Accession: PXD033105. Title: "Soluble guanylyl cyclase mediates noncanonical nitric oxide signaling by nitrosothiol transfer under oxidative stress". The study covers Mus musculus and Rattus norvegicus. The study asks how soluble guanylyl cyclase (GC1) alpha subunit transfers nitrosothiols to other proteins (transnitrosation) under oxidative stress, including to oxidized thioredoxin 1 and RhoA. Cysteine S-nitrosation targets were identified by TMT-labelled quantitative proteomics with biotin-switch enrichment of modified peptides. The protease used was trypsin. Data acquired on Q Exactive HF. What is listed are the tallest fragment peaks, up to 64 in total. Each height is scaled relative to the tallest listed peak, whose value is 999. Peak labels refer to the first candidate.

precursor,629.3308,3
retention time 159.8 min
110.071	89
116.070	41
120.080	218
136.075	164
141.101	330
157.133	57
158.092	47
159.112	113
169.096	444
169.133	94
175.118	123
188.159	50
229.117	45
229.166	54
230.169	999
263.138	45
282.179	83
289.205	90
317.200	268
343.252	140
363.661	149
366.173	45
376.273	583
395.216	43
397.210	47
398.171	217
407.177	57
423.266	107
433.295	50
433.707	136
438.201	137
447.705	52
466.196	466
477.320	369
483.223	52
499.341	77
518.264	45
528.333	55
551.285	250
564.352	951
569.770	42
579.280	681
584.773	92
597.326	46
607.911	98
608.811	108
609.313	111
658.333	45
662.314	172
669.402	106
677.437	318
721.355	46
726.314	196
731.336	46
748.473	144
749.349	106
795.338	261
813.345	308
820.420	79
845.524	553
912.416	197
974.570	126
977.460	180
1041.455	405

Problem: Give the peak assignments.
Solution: 141.101 PA-CO internal; 169.096 PA internal; 229.117 VE internal; 230.169 intact tag; 282.179 PAI internal; 289.205 a1; 317.200 b1; 376.273 y1; 423.266 y6(2+); 438.201 a2; 466.196 b2; 477.320 y2; 551.285 a3; 564.352 y3; 579.280 b3; 662.314 b4-CH4SO; 677.437 y4; 726.314 b4; 748.473 y5; 749.349 b5-CH4SO; 795.338 b5-H2O; 813.345 b5; 845.524 y6; 912.416 b6; 974.570 y7; 977.460 b7-CH4SO; 1041.455 b7

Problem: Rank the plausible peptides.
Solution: [TMT6plex]-SC[Methylthio]LM[Oxidation]SVEPAISTK[TMT6plex]
Estimated confidence: very high